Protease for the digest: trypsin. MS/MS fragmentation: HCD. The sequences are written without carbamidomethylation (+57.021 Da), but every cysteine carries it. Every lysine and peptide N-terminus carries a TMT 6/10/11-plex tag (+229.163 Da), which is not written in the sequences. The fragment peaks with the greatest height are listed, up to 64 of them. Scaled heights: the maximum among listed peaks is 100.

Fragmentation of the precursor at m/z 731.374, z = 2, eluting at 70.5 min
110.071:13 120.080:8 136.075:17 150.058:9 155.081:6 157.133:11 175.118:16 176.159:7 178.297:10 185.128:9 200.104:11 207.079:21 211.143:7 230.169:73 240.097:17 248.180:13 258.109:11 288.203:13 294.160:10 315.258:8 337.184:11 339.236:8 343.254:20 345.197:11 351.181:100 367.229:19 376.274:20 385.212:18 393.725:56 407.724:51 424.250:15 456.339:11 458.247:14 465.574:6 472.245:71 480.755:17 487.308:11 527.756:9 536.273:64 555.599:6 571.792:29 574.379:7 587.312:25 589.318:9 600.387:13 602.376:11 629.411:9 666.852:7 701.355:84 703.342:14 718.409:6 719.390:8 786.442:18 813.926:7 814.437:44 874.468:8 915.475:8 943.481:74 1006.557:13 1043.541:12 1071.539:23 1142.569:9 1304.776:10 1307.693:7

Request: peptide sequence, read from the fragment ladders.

Neutral precursor mass: 1460.733 Da, from m/z 731.374 at charge 2+.

The b ions, taken from the N-terminus, build up from a proton (1.007):
b1 367.229: +366.222 = H with the terminal +229.16
b2 424.250: +57.021 = G
b3 587.312: +163.062 = Y
b4 701.355: +114.043 = N
b5 814.437: +113.082 = L/I
b6 943.481: +129.044 = E
b7 1071.539: +128.058 = Q
b8 1142.569: +71.030 = A
The gap from the last b ion to the whole peptide (MH+, less water) is 301.16, which corresponds to a gap that this step does not resolve

Sequence with mass gaps: HGYNLEQA<gap 301.16>. L = Leu or Ile.

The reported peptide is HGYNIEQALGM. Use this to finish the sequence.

301.16 = LGM (calculated 301.146)
Calculated mass 1460.728 Da; observed 1460.733 Da.

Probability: 99%
Ions assigned: 110.07 immonium H; 136.08 immonium Y; 150.06 y1+; 157.13 int(AL-CO); 185.13 int(AL); 200.10 int(QA); 207.08 y2+; 230.17 intact tag; 240.10 int(EQ-H2O); 258.11 int(EQ); 339.24 a1+; 367.23 b1+; 407.72 b5++; 424.25 b2+; 472.25 b6++; 527.76 b7-NH3++; 536.27 b7++; 571.79 b8++; 587.31 b3+; 701.36 b4+; 786.44 a5+; 814.44 b5+; 943.48 b6+; 1043.54 a7+; 1071.54 b7+; 1142.57 b8+